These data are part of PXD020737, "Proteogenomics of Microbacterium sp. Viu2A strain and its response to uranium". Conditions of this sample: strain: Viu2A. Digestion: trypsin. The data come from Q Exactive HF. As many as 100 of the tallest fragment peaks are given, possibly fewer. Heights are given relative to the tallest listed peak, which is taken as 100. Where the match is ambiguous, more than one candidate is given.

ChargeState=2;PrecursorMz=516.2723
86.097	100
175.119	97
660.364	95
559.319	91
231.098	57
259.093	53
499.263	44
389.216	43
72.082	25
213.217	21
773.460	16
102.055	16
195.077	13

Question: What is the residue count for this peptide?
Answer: It has 9 residues.

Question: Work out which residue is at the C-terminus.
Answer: It is arginine (R).

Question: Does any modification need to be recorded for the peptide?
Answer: None to report.

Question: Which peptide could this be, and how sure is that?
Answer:
- EELTGIVDR | high, 99%

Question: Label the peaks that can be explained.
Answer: 72.082 imm. V | 86.097 imm. L/I | 102.055 a1 | 175.119 y1 | 231.098 a2 | 259.093 b2 | 389.216 y3 | 559.319 y5 | 660.364 y6 | 773.460 y7

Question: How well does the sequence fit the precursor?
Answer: Theory gives m/z 516.2720; the error is then +0.5 ppm.